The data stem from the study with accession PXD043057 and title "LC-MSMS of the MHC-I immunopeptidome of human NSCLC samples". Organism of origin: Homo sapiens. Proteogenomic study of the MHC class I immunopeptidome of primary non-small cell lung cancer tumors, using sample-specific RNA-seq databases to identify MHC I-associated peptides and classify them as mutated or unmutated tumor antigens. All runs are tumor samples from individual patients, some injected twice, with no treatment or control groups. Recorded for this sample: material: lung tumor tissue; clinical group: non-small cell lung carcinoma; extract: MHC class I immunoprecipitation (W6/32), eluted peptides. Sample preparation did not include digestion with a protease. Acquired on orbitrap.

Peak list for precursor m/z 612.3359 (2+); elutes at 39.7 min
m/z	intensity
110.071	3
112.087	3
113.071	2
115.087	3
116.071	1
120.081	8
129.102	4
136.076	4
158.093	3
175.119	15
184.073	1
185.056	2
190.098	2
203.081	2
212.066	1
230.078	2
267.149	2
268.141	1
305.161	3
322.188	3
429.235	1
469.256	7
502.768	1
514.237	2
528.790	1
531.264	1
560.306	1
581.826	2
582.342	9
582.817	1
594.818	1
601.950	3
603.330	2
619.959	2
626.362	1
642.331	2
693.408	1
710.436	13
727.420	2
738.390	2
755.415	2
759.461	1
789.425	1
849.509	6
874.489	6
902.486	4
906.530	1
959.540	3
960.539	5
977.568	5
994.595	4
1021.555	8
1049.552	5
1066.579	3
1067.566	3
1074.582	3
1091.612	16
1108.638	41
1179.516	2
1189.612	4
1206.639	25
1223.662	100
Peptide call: DNQRKLFFR
Probability correct: 0.99
Formula: C55H86N18O14
Calculated monoisotopic mass: 1222.6571 Da
Precursor mass error: +0.1 ppm
Matched intensity: 74%
Bonds covered: 7 of 8
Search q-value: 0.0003
Neutral mass: 1222.657 Da
Labelled peaks: 175.119 -> y1 | 322.188 -> y2 | 469.256 -> y3 | 582.342 -> y4 | 710.436 -> y5 | 994.595 -> y7 | 1108.638 -> y8 | 230.078 -> b2 | 514.237 -> b4 | 642.331 -> b5 | 755.415 -> b6 | 902.486 -> b7 | 1049.552 -> b8 | 158.093 -> y1-NH3 | 305.161 -> y2-NH3 | 693.408 -> y5-NH3 | 849.509 -> y6-NH3 | 977.568 -> y7-NH3 | 1091.612 -> y8-NH3 | 212.066 -> b2-H2O | 738.390 -> b6-NH3 | 727.420 -> a6 | 874.489 -> a7 | 1021.555 -> a8 | 603.330 -> precursor-H2O++ | 1223.662 -> precursor | 112.087 -> imm R-NH3 | 120.081 -> imm F